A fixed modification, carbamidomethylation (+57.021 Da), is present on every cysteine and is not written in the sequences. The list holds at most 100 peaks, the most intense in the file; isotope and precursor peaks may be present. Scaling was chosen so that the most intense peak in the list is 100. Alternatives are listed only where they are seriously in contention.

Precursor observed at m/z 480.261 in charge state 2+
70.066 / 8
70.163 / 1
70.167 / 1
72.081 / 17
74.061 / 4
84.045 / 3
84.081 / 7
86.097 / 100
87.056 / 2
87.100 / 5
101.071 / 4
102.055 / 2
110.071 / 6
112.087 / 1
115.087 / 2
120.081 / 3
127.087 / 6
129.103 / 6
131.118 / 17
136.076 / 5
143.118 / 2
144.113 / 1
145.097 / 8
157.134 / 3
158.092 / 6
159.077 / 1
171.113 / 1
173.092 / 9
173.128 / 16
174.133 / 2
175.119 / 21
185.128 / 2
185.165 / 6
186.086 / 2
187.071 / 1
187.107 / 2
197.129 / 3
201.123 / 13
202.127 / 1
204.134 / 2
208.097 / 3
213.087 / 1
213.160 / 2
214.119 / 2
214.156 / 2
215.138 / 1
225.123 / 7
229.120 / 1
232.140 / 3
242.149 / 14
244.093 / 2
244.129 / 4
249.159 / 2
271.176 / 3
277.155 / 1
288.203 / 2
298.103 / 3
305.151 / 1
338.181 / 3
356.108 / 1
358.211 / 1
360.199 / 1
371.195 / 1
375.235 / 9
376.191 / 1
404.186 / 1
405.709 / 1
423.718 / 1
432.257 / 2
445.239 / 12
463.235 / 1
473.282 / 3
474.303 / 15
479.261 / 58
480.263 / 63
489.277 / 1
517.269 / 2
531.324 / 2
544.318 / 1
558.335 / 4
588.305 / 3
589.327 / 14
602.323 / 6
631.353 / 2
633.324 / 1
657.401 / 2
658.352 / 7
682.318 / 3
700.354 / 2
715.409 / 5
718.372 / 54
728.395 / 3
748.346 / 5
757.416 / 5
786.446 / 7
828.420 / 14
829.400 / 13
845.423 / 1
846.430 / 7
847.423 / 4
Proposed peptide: LQEDVSLR [very strong]
Chemical formula: C40H70N12O15
Matched intensity: 59%
Bond coverage: 7 of 7
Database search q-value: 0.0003
Source protein: Cyclic di-GMP phosphodiesterase PA2567 (PA2567, Q9I0R8)
Precursor neutral mass: 958.507 Da
Residues the ladder does not order: none
Assigned peaks:
imm L/I	86.097
p^2	480.263
y6	718.372
y1	175.119
imm V	72.081
int. SL-CO	173.128
y4	474.303
y7-H2O	828.420
y5	589.327
b2	242.149
int. SL	201.123
y7-NH3	829.400
y3	375.235
b2-NH3	225.123
y7	846.430
y1-NH3	158.092
imm L/I M+1	87.100
imm Q	101.071
y2-NH3	271.176
imm E-H2O	84.045
y2	288.203
int. SL-CO M+1	174.133
imm E	102.055
a2	214.156
int. VS	187.107
y7^2	423.718
int. SL M+1	202.127
y3-NH3	358.211
b3	371.195
imm R-NH3	112.087

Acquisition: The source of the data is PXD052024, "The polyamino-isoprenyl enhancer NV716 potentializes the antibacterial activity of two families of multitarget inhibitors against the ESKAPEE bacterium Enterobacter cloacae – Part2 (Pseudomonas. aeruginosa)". Biological source: Pseudomonas aeruginosa BWHPSA046. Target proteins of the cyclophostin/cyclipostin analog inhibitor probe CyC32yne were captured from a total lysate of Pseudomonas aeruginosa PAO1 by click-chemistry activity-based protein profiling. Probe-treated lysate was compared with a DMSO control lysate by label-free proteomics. Sample details: strain: PAO1; material: total cell lysate; extract: streptavidin enrichment of desthiobiotin-clicked proteins. The proteins had been digested by trypsin. Data acquired on Q Exactive Plus. Charge deconvolution was applied to those fragments whose charge was readable.